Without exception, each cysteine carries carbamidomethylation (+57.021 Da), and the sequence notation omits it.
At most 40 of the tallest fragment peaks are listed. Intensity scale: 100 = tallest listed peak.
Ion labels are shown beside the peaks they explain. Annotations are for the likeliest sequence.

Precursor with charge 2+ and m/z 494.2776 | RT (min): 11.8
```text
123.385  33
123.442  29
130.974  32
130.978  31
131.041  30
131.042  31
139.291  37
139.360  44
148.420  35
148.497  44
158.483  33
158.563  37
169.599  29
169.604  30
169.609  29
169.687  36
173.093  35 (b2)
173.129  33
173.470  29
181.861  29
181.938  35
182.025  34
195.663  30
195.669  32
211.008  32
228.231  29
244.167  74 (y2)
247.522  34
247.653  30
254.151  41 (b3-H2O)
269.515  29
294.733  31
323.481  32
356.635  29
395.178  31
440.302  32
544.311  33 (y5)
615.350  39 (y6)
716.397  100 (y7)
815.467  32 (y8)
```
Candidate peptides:
* ATVTATAQPK (confidence 0.99)
PTMs: none
Monoisotopic mass: 986.5397 Da
Precursor error: +1.0 ppm
Share of listed intensity explained: 25%
Cleavages seen: 5 of 9
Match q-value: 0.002
Species: Kuenenia stuttgartiensis
Observed mass: 986.541 Da
Order not fixed by the main ion series: A1-T2, T6-Q8, P9-K10

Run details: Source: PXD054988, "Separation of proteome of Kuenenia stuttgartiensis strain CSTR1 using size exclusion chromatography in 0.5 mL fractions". The origin of the sample is Candidatus Kuenenia stuttgartensis. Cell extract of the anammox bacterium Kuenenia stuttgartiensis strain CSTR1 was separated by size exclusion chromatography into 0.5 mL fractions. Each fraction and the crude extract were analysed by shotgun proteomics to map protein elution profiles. Sample details: run type: fraction series; strain: CSTR1; material: cell extract; extract: size exclusion fraction F17 (0.5 mL); fraction: F17. The sample was digested using trypsin. For these measurements the instrument was Orbitrap Fusion and fragmentation was done by HCD.